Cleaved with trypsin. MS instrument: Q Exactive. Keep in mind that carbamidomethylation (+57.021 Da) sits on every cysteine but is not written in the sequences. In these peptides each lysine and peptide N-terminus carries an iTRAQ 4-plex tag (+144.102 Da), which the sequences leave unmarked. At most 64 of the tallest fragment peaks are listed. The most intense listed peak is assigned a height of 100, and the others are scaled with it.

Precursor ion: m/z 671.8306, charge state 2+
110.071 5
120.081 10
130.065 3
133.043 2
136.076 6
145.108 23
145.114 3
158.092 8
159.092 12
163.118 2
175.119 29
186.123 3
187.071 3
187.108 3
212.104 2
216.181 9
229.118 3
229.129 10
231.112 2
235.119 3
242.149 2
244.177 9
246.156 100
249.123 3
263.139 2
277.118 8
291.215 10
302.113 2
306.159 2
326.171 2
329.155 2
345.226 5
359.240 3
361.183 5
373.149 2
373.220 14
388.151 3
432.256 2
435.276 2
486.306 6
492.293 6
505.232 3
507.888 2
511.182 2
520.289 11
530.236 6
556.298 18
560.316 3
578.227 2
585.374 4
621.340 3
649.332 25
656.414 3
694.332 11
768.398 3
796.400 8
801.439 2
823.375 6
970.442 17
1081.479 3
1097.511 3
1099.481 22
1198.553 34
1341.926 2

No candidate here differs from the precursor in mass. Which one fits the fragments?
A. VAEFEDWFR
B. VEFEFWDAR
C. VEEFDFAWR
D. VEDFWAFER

Best fit: B

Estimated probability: 0.99
Fragment assignments: 120.081 F immonium, 145.108 cleaved tag, 158.092 y1-NH3, 159.092 W immonium, 175.119 y1, 187.071 internal-DA, 216.181 a1, 229.129 y2-NH3, 244.177 b1, 246.156 y2, 249.123 internal-EF-CO, 277.118 internal-EF, 302.113 internal-WD, 345.226 a2, 361.183 y3, 373.149 internal-WDA, 373.220 b2, 492.293 a3, 520.289 b3, 530.236 y4-NH3, 578.227 internal-EFWD, 621.340 a4, 649.332 b4, 694.332 y5, 796.400 b5, 823.375 y6, 970.442 y7, 1081.479 y8-H2O, 1097.511 b7, 1099.481 y8